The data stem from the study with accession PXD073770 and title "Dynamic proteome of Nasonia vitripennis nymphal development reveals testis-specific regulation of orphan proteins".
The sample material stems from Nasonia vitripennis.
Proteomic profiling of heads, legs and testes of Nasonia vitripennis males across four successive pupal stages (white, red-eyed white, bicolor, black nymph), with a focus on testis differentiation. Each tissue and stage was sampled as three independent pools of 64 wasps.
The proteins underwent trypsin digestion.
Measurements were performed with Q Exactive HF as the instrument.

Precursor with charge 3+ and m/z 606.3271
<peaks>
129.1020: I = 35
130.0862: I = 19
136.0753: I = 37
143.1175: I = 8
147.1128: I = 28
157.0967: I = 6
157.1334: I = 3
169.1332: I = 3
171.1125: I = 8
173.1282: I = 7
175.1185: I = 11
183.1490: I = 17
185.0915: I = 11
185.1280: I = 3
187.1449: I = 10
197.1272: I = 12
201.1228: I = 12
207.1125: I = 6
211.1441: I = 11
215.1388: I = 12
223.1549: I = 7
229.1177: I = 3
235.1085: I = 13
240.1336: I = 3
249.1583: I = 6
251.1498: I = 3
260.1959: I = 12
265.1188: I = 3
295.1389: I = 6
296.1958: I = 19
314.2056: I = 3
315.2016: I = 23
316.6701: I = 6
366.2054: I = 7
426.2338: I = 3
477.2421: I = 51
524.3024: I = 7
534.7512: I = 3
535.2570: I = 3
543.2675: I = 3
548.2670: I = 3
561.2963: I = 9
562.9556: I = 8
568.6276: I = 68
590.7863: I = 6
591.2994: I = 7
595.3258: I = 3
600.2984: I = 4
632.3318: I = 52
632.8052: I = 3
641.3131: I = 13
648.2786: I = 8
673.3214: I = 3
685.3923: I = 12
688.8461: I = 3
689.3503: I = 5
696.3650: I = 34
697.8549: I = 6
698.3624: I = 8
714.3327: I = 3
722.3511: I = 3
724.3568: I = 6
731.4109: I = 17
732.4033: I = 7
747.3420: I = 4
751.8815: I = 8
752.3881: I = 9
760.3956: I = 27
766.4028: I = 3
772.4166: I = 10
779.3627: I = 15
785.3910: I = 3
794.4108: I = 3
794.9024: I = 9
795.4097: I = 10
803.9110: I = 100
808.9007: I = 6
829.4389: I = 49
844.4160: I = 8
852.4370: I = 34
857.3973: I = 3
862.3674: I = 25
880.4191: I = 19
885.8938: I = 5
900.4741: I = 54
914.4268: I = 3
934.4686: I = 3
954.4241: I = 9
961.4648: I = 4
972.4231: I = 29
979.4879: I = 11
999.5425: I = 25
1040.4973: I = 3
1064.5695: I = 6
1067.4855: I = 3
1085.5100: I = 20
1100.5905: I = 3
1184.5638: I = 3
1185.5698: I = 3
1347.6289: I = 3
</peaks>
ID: LPSQGNRPQSVETYLK
Probability: 90%
Modifications: none
Molecular formula: C79H129N23O26
Precursor mass error: +6.4 ppm
Backbone bonds with an ion: 9 of 15
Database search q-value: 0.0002
Protein match: NADP-dependent oxidoreductase domain-containing protein (A0A7M7G3Z9)
Stretches of unproven order: G5-R7, P8-E12
Interpreted peaks: y1+ 147.1128, y2+ 260.1959, y4+ 524.3024, y9+ 1064.5695, y12++ 696.3650, y13++ 760.3956, y14++ 803.9110, y15++ 852.4370, y15+++ 568.6276, b2+ 211.1441, b4+ 426.2338, b13++ 697.8549, y1-H2O+ 129.1020, y1-NH3+ 130.0862, y13-NH3++ 751.8815, y14-H2O++ 794.9024, b13-H2O++ 688.8461, a2+ 183.1490, immonium Y 136.0753, b13++ M+1 698.3624, y13-NH3++ M+1 752.3881, y14-H2O++ M+1 795.4097
Further peaks fit a co-eluting peptide: EVDRLEDDLVAEREK, charge 3, m/z 605.97; its peaks: b2+ 229.1177, y4+ 561.2963, y5+ 632.3318, b7+ 857.3973, b8+ 972.4231, b9+ 1085.5100